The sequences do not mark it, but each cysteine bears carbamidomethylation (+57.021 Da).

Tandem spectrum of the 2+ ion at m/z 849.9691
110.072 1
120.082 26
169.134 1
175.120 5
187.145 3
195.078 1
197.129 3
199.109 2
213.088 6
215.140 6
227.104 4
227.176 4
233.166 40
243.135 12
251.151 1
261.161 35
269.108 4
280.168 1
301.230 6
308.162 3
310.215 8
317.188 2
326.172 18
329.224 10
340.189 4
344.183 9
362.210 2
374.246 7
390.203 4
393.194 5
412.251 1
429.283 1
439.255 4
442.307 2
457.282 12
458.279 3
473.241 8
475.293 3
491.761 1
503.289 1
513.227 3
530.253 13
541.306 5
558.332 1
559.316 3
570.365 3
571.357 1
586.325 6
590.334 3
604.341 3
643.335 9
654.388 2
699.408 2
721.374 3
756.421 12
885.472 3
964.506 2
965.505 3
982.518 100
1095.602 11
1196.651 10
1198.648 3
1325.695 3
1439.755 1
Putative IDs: {"LFLETLPELLHMSR": "99%"}
Modified residues: none | Elemental formula: C78H127N19O21S | Error: +3.6 ppm | Intensity explained: 80% | Protein's organism: Homo sapiens | Neutral mass: 1697.924 Da | Residues whose order the peaks leave open: L1-F2, M12-S13
Peak assignments:
m/z 982.518: y8+
m/z 233.166: a2+
m/z 261.161: b2+
m/z 120.082: Imm-F
m/z 326.172: int(LET-H2O)
m/z 530.253: y4+
m/z 756.421: y6+
m/z 243.135: int(LE)
m/z 1095.602: y9+
m/z 1196.651: y10+
m/z 344.183: int(LET)
m/z 643.335: y5+
m/z 374.246: b3+
m/z 586.325: b5-H2O+
m/z 215.140: int(TL)
m/z 393.194: y3+
m/z 175.120: y1+
m/z 390.203: int(FLE)
m/z 340.189: int(LPE)
m/z 269.108: int(HM)
m/z 227.104: int(PE)
m/z 227.176: int(LL)
m/z 197.129: int(TL-H2O)
m/z 721.374: int(PELLHM)
m/z 885.472: y7+
m/z 1325.695: y11+
m/z 513.227: y4-NH3+
m/z 187.145: int(TL-CO)
m/z 590.334: int(PELLH)
m/z 475.293: a4+
m/z 604.341: b5+
m/z 964.506: y8-H2O+
m/z 699.408: b6-H2O+
m/z 199.109: int(PE-CO)
m/z 503.289: b4+
m/z 491.761: y8++
m/z 110.072: Imm-H
m/z 251.151: int(LH)

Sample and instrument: The sample was prepared from Homo sapiens. Digestion protease: trypsin. Tandem mass spectra were obtained by HCD.